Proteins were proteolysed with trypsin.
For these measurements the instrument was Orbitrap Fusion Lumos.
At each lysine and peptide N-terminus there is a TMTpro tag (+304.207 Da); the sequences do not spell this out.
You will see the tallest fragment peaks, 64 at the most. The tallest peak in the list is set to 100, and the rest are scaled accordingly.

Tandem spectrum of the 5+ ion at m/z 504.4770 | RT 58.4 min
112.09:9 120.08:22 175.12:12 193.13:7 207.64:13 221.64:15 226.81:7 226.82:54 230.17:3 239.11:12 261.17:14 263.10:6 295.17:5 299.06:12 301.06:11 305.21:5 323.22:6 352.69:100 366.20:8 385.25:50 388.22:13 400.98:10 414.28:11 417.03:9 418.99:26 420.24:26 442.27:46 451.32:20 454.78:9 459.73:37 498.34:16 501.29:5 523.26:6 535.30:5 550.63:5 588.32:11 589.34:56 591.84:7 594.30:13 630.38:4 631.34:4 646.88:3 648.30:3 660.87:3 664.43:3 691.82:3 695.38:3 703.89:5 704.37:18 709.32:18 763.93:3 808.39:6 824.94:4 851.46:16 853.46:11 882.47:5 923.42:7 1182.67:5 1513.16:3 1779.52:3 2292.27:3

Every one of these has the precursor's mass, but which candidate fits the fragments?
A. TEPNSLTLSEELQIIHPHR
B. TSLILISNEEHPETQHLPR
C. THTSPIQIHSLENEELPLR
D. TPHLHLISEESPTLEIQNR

Option: C; peptide: THTSPIQIHSLENEELPLR.

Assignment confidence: 95%
Not ruled out: HTTSPIQIHSLENEELPLR 5%
Peak assignments (top candidate): 385.25 y3 | 498.34 y4 | 175.12 y1 | 588.32 b13^3+ | 112.09 R-17 immonium | 366.20 b4^2+ | 591.84 b8^2+ | 193.13 y3^2+ | 305.21 cleaved tag | 703.89 b10^2+ | 535.30 b7^2+ | 1182.67 b8 | 824.94 b12^2+ | 695.38 b10-17^2+